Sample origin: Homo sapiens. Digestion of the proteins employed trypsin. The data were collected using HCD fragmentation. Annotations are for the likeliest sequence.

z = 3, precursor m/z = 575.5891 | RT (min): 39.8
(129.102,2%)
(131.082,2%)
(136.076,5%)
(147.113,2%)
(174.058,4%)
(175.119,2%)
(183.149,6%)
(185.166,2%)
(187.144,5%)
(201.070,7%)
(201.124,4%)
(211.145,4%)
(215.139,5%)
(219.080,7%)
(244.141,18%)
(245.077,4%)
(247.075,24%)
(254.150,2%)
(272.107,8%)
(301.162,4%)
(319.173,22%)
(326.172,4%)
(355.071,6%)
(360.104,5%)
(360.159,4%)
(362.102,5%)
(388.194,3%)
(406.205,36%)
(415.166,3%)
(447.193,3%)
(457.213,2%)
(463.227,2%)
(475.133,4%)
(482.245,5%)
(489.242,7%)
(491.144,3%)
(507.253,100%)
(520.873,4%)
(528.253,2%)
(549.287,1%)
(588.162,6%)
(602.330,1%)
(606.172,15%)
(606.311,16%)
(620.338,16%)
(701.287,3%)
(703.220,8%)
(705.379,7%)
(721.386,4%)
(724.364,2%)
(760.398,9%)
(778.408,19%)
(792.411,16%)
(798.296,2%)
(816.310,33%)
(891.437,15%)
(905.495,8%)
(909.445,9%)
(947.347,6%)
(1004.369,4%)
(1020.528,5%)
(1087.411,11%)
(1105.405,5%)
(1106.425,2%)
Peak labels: 175.119 is y1 +R, 319.173 is y3 +GS, 406.205 is y4 +S, 507.253 is y5 +T, 620.338 is y6 +I, 721.386 is y7 +T, 778.408 is y8 +G, 909.445 is y9 +M, 247.075 is b2 +MD, 362.102 is b3 +D, 491.144 is b4 +E, 606.172 is b5 +D, 703.220 is b6 +P, 816.310 is b7 +I, 947.347 is b8 +M, 1004.369 is b9 +G, 244.141 is y2-H2O, 301.162 is y3-H2O, 388.194 is y4-H2O, 489.242 is y5-H2O, 602.330 is y6-H2O, 760.398 is y8-H2O, 891.437 is y9-H2O, 588.162 is b5-H2O, 798.296 is b7-H2O, 1087.411 is b10-H2O, 219.080 is a2, 183.149 is PI-CO internal, 187.144 is TI-CO internal, 211.145 is PI internal, 215.139 is TI internal, 245.077 is DE internal, 326.172 is DPI internal, 360.104 is DDE internal, 457.213 is DPIM internal, 475.133 is DDED internal
Top hit: MDDEDPIMGTITSGSR
Match confidence: 0.99
Mods: none
Formula: C68H113N19O29S2
Monoisotopic mass: 1723.7393 Da
Protein: Sialic acid-binding Ig-like lectin 5 (SIGLEC5, O15389)
Location: 476-491
Protein's organism: Homo sapiens
Measured neutral mass: 1723.745 Da